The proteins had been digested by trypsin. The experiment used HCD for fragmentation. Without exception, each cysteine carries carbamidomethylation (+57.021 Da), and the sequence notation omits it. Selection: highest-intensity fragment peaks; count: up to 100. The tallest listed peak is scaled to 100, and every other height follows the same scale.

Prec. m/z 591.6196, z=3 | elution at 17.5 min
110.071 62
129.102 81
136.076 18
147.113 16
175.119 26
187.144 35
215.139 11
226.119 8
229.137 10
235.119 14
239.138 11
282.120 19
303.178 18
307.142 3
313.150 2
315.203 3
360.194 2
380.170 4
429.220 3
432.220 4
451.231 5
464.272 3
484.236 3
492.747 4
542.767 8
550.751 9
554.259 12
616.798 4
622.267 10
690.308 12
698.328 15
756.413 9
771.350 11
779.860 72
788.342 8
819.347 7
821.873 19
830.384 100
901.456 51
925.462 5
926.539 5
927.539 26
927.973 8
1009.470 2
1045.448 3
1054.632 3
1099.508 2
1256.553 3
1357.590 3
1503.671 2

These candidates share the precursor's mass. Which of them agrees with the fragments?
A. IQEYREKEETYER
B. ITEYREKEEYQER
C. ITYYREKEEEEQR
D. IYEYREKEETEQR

ITYYREKEEEEQR, option C.

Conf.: secure
Peak labels: 136.076: immonium Y, 175.119: y1, 187.144: a2, 215.139: b2, 303.178: y2, 360.194: b3-H2O, 432.220: y3, 616.798: y9++, 690.308: y5, 698.328: y10++, 771.350: y11-NH3++, 779.860: y11++, 819.347: y6, 821.873: y12-NH3++, 830.384: y12++